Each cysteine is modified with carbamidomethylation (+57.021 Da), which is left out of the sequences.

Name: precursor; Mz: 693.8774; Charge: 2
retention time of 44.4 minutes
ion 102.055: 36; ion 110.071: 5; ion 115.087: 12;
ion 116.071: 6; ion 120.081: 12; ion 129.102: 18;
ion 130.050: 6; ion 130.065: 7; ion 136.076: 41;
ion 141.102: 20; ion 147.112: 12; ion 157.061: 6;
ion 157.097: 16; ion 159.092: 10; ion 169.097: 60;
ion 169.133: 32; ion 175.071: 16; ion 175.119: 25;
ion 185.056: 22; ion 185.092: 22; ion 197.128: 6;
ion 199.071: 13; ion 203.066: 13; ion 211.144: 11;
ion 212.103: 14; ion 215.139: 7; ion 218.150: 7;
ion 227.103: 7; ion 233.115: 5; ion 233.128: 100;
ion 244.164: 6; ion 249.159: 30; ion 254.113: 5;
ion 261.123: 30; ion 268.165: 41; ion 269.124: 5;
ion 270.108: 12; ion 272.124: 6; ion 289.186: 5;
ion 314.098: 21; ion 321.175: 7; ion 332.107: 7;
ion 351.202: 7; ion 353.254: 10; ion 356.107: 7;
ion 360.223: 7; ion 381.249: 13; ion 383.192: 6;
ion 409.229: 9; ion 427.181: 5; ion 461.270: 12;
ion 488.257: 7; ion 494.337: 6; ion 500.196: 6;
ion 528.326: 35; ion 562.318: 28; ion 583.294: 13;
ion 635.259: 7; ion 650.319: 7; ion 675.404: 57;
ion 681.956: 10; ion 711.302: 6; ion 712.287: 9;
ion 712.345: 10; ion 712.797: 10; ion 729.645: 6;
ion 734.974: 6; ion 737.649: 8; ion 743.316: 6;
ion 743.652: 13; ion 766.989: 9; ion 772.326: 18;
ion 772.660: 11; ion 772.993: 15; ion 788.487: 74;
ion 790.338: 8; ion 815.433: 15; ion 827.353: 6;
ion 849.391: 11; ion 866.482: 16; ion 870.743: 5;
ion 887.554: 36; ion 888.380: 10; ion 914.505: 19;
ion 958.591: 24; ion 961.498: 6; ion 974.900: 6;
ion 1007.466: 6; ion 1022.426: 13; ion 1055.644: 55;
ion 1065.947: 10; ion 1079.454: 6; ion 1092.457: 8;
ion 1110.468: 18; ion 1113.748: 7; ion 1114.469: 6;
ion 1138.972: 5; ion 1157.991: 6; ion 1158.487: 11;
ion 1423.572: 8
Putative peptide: DSEPAVILTTAAAK, probability 0.99
Modifications: none | Chemical formula: C60H103N15O22 | Mass error: +0.0 ppm | Explained intensity: 37% | Cleavages seen: 12 of 13 | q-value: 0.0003 | Source protein: Acyl-AMP synthetase (fadD31, I6Y7V6) | Residues: 140-153 | Precursor neutral mass: 1385.740 Da
Peak annotations:
y1: 147.112
y2: 218.150
y3: 289.186
y4: 360.223
y5: 461.270
y6: 562.318
y7: 675.404
y8: 788.487
y9: 887.554
y10: 958.591
y11: 1055.644
y11++: 528.326
b2: 203.066
b3: 332.107
b5: 500.196
b7: 712.345
y1-H2O: 129.102
b2-H2O: 185.056
b3-H2O: 314.098
a2: 175.071
internal-PAV: 268.165
internal-PAVI: 381.249
imm. E: 102.055

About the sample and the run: Species listed for the study: Homo sapiens and Mycobacterium tuberculosis H37Rv. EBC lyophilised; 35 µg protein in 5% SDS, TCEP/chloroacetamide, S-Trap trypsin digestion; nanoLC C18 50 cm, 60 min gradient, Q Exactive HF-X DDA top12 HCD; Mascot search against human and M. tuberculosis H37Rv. The sample: material: exhaled breath condensate; extract: total protein, trypsin digest. Proteolysis was carried out with trypsin. Instrument for these spectra: Q Exactive HF-X.